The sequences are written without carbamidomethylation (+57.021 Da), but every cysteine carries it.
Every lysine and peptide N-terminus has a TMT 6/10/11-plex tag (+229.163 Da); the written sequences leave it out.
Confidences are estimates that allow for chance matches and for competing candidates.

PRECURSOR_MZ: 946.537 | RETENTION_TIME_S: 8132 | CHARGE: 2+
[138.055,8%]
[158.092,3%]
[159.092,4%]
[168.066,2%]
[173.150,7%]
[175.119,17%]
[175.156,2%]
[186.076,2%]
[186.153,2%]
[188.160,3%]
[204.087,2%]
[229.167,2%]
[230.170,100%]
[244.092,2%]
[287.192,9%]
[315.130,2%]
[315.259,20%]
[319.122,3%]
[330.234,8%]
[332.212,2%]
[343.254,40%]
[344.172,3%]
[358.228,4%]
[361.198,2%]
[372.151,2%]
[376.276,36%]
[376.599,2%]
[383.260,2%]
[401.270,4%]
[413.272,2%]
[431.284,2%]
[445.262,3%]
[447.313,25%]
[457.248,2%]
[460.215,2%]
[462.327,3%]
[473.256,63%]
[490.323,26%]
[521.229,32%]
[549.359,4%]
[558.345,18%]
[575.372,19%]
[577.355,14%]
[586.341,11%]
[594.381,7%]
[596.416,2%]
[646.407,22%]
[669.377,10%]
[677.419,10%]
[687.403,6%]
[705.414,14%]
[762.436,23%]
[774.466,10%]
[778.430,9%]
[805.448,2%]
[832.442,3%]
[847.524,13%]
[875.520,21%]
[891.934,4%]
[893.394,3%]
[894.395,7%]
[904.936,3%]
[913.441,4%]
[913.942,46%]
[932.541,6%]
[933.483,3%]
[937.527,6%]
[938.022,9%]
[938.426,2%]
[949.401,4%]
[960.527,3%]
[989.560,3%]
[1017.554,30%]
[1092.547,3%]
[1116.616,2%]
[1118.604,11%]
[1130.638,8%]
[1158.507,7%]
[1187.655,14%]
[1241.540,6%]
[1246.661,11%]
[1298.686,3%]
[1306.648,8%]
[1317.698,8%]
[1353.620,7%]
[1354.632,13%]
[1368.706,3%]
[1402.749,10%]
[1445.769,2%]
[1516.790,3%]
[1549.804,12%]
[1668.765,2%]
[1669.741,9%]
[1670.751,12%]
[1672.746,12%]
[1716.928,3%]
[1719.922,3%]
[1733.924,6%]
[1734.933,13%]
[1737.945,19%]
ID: LFSQGIGGEQAQAK
ID confidence: 0.99
Mods: only the fixed ones; Molecular formula: C78[13C]8H140N20[15N]2O25; Calculated mass: 1891.0569 Da; Bond coverage: 13 of 13; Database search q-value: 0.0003; From protein: Conserved oligomeric Golgi complex subunit 4 (COG4, Q9H9E3); Location: 572-585; Taxon: Homo sapiens; Precursor neutral mass: 1891.059 Da; Order not shown by the fragments: none
Peak identities: 230.170 intact tag, 244.092 internal GGE, 315.130 internal GEQ, 315.259 a1, 343.254 b1, 372.151 internal GGEQ, 376.276 y1, 447.313 y2, 462.327 a2, 490.323 b2, 549.359 a3, 558.345 y3-NH3, 575.372 y3, 577.355 b3, 646.407 y4, 677.419 a4, 687.403 b4-H2O, 705.414 b4, 762.436 b5, 774.466 y5, 847.524 a6, 875.520 b6, 932.541 b7, 937.527 precursor-H2O²⁺, 938.022 precursor-NH3²⁺, 960.527 y7, 989.560 b8, 1017.554 y8, 1118.604 b9, 1130.638 y9, 1187.655 y10, 1246.661 b10, 1298.686 y11-NH3, 1317.698 b11, 1402.749 y12, 1445.769 b12, 1516.790 b13, 1549.804 y13

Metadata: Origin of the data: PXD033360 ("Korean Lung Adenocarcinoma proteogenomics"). Source species: Homo sapiens. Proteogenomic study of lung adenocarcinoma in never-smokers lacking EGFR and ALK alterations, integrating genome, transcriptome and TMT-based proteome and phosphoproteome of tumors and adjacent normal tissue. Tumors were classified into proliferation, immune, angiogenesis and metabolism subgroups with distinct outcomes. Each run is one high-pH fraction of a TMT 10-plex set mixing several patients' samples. The sample: material: lung tissue; clinical group: never-smoker lung adenocarcinoma without EGFR or ALK alteration; extract: tryptic peptides, high-pH reversed-phase fraction, global proteome; fraction: 10. Peptides were produced with trypsin as the protease. Instrument and fragmentation method: Q Exactive, HCD.